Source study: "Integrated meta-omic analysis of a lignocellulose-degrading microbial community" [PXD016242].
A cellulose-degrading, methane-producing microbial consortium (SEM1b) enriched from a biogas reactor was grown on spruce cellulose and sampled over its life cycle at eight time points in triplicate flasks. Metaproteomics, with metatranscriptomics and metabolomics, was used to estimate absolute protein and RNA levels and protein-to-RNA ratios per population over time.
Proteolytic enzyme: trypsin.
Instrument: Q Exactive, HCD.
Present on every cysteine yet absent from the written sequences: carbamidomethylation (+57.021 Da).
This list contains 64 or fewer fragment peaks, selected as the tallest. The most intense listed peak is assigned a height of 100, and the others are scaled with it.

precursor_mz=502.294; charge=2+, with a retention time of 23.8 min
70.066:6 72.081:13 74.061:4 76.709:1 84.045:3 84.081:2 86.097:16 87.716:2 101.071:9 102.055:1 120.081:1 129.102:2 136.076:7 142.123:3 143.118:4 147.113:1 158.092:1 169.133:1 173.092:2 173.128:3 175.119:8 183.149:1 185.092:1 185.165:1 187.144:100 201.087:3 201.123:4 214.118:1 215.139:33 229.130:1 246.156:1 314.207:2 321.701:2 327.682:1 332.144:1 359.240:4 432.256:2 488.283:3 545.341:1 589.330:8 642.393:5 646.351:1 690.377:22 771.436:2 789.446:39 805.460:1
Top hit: TIVTTELAR (0.99)
Chemical formula: C43H78N12O15
Calculated monoisotopic mass: 1002.5710 Da
Intensity explained: 81%
Backbone bonds with an ion: 7 of 8
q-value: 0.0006
Species: Acetivibrio thermocellus
Stretches of unproven order: T1-I2
Peaks accounted for:
* 72.08 = immonium V
* 74.06 = a1
* 84.05 = immonium E-H2O
* 86.10 = immonium L/I
* 102.06 = immonium E
* 158.09 = y1-NH3
* 173.13 = internal VT-CO
* 175.12 = y1
* 187.14 = a2
* 201.12 = internal VT
* 215.14 = b2
* 229.13 = y2-NH3
* 246.16 = y2
* 314.21 = b3
* 332.14 = internal TTE
* 359.24 = y3
* 488.28 = y4
* 589.33 = y5
* 690.38 = y6
* 771.44 = y7-H2O
* 789.45 = y7
Likely co-fragmented peptide: AEYPLAVSR, charge 2, m/z 503.27; its peaks: b2 201.09, y4 432.26, y5 545.34, y6 642.39, y7 805.46